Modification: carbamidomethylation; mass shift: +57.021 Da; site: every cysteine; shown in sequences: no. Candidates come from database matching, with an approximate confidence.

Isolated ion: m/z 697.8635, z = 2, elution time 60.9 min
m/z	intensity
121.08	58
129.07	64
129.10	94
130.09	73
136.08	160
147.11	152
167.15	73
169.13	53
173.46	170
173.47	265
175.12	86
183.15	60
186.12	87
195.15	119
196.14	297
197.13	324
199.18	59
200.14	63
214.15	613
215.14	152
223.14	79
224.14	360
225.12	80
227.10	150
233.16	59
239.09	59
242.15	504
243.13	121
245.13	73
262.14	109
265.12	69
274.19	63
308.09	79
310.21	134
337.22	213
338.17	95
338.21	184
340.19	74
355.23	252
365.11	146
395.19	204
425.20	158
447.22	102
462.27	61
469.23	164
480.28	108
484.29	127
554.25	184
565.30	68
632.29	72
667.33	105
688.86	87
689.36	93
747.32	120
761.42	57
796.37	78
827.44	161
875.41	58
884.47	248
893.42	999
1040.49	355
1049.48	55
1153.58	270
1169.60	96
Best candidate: QLIFPEIEYDK
Conf.: 75%
Not ruled out: QIIFPEIEYDK [25%]
Precursor neutral mass: 1393.712 Da
Ion assignments (top candidate): 147.11 [y1], 262.14 [y2], 425.20 [y3], 554.25 [y4], 667.33 [y5], 796.37 [y6], 893.42 [y7], 447.22 [y7^2], 1040.49 [y8], 1153.58 [y9], 242.15 [b2], 355.23 [b3], 129.10 [y1-18], 130.09 [y1-17], 875.41 [y7-18], 224.14 [b2-18], 225.12 [b2-17], 337.22 [b3-18], 338.21 [b3-17], 484.29 [b4-18], 214.15 [a2], 688.86 [precursor-18^2], 215.14 [internal-EI-28], 227.10 [internal-PE], 243.13 [internal-EI], 245.13 [internal-FP], 340.19 [internal-PEI], 469.23 [internal-PEIE], 632.29 [internal-PEIEY], 747.32 [internal-PEIEYD], 136.08 [imm Y], 689.36 [precursor-18^2 iso1]

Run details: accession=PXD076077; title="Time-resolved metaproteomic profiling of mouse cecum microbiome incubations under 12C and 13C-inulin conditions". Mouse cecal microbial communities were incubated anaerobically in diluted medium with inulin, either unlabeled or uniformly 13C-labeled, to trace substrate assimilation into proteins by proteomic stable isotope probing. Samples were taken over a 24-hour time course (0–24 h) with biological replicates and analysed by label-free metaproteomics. The digestion used trypsin. Which instrument and fragmentation? Orbitrap Fusion and HCD.